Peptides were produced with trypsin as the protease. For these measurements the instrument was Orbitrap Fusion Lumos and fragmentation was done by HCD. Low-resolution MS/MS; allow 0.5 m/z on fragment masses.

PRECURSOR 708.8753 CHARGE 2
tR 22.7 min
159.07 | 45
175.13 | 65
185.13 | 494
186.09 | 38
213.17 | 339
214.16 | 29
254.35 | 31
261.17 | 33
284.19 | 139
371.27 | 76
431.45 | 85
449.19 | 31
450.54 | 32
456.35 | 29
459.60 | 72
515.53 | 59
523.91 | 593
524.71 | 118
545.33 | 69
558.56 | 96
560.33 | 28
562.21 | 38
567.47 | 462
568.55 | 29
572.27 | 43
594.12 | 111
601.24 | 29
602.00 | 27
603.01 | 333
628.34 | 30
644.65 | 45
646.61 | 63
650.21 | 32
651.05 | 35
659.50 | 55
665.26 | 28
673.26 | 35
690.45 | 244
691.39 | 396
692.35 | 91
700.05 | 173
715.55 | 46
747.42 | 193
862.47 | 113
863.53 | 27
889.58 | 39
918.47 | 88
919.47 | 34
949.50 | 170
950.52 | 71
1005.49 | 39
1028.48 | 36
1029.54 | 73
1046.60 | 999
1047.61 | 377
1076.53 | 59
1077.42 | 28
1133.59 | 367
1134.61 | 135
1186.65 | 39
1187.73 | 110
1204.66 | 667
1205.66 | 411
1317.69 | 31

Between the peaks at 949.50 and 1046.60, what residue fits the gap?
With a residue mass of 97.05, proline (P) matches the gap of 97.10.

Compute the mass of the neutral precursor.
By the relation M = (m/z − 1.00728) × 2, M is 1415.736 Da.

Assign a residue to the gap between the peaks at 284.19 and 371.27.
Gap 87.08: serine (S), residue mass 87.03.

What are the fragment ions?
185.13  a2
213.17  b2
284.19  b3
371.27  b4
431.45  y4 or y8++
523.91  y10++
545.33  y5
558.56  y11-H2O++
567.47  y11++
594.12  y12-H2O++
603.01  y12++
628.34  y6-H2O
659.50  y13++
700.05  prec-H2O++
747.42  y7
862.47  y8
863.53  y8 M+1
949.50  y9
950.52  y9 M+1
1028.48  y10-H2O
1046.60  y10
1047.61  y10 M+1
1133.59  y11
1134.61  y11 M+1
1186.65  y12-H2O
1204.66  y12
1205.66  y12 M+1
1317.69  y13

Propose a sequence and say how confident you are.
VIASPSDTTNAGRK (99%)

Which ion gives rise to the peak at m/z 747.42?
The ion observed at m/z 747.42 is y7. It represents the last 7 residues (TTNAGRK), charge 1+.

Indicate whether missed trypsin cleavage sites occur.
1 in total, after R13.